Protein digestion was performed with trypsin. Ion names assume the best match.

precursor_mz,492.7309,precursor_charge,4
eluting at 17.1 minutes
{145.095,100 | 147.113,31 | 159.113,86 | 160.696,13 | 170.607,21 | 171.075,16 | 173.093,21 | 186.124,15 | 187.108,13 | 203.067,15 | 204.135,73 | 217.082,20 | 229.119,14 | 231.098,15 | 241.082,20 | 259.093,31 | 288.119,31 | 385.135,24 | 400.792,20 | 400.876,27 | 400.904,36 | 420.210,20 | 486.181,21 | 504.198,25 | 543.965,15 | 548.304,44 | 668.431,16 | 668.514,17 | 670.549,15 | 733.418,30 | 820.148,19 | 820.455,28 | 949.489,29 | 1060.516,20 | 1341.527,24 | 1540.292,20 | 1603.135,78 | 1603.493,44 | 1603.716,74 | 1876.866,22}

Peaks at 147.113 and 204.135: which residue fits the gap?
The interval measures 57.022 and matches glycine (G), residue mass 57.021.

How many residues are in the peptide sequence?
Residue count: 19.

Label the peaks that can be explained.
147.11 y1 +K | 204.14 y2 +G | 420.21 y4 +SE | 548.30 y5 +K | 733.42 y7 +GK | 820.46 y8 +S | 949.49 y9 +E | 173.09 b2 +TA | 288.12 b3 +D | 504.20 b5 +SE | 186.12 y2-H2O | 187.11 y2-NH3 | 1060.52 y10-H2O | 486.18 b5-H2O | 145.10 a2 | 203.07 internal DS | 217.08 internal SE | 229.12 internal VE | 231.10 internal EE-CO | 241.08 internal EE-H2O | 259.09 internal EE

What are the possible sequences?
  TADSEASVEEESGKKSEGK: secure

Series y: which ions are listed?
y1, y2, y4, y5, y7, y8 and y9.

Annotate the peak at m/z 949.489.
m/z 949.489 is due to y9, that is, the last 9 residues (ESGKKSEGK), charge 1+.

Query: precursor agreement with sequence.
Against the calculated m/z of 492.7315, the error is -1.1 ppm.

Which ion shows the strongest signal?
You are looking at a2 at m/z 145.095, which corresponds to the first 2 residues (TA), charge 1+, minus CO.